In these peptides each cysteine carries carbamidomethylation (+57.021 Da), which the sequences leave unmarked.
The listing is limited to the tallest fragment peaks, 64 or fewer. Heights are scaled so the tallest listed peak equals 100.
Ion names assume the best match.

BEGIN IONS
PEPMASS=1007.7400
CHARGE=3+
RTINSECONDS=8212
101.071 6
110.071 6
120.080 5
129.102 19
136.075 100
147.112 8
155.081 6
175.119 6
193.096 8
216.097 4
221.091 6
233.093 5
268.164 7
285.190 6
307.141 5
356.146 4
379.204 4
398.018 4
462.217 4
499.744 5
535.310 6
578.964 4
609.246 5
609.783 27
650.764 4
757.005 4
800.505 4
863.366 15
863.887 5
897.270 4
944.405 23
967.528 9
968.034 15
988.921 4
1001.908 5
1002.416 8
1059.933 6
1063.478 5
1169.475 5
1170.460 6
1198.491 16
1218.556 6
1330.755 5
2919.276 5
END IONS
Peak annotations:
  136.075 imm. Y
  609.783 y11^2
  1198.491 y22^2
  863.366 y16^2
  1002.416 y18^2
  193.096 YG-28 internal
  1218.556 y11
  221.091 YG internal
  101.071 a2
  175.119 y1
  1059.933 y19^2
  535.310 y4
  120.080 imm. F
  499.744 y9^2
  379.204 y3
ID: GAYGGGYGGYDDYGGYN[Deamidated]DGYGFGSDRFGR
Reliability: 85%
Other candidates: GAYGGGYGGYDDYGGYNDGYGFGSDRFGR via the M+1 peak (prob. 5%)
The 1 Da shift has two readings: isotope or deamidation.
PTMs: deamidation on N17 | Theoretical neutral mass: 3020.1910 Da | Precursor error: +2.4 ppm | Protein match: Heterogeneous nuclear ribonucleoprotein H2 (HNRNPH2, P55795) | Species: Homo sapiens | Order taken from the database: G1-Y7, G8-Y10, D12-Y13, G14-D18, G19-Y20, G21-D25, F27-G28

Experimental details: Sample from Homo sapiens. Sample conditions: strain: HUVEC (primary human umbilical vein endothelial cells); material: endothelial cells; treatment: interleukin 1-beta; extract: nuclear protein fraction; method: label-free DDA, Q Exactive. The peptides result from digestion with trypsin. Fragment ions were generated by HCD.